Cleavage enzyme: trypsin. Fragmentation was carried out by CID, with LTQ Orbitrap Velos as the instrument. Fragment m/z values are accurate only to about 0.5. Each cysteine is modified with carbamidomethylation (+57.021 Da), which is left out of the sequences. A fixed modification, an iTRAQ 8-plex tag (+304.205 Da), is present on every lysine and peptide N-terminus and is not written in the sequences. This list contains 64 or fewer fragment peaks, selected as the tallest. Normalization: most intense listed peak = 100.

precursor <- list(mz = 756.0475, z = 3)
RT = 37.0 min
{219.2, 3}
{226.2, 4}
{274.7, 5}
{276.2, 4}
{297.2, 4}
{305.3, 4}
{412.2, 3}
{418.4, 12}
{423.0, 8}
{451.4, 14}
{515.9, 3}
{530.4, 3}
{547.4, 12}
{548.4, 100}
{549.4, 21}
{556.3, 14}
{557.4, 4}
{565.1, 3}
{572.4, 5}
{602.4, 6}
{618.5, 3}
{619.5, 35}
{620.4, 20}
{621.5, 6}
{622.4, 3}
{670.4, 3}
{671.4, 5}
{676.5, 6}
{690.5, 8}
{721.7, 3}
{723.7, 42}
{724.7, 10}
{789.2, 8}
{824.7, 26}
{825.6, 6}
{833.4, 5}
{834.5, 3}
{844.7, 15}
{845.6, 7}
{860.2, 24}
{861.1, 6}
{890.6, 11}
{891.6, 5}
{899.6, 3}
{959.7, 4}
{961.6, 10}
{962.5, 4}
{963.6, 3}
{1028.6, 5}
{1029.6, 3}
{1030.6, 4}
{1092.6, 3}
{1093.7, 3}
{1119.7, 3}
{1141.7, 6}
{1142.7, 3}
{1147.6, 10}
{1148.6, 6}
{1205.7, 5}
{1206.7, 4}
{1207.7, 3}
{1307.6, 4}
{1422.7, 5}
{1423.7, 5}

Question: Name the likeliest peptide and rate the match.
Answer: SYDYQSVCDPGAAPK, 0.99

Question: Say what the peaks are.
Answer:
- y6^2+, 423.0
- y1, 451.4
- y2, 548.4
- y2 iso1, 549.4
- y3, 619.5
- b3, 670.4
- y4, 690.5
- b12^2+, 824.7
- b4, 833.4
- b4 iso1, 834.5
- y6, 844.7
- y6 iso1, 845.6
- b13^2+, 860.2
- b14-H2O^2+, 899.6
- y7, 959.7
- b5, 961.6
- b5 iso1, 962.5
- b6-H2O, 1030.6
- y8, 1119.7
- b7, 1147.6
- b7 iso1, 1148.6
- b8, 1307.6
- b9, 1422.7
- b9 iso1, 1423.7

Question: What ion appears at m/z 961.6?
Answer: The identity of the m/z 961.6 peak is b5: the first 5 residues (SYDYQ), charge 1+.

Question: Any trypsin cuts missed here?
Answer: No site was missed.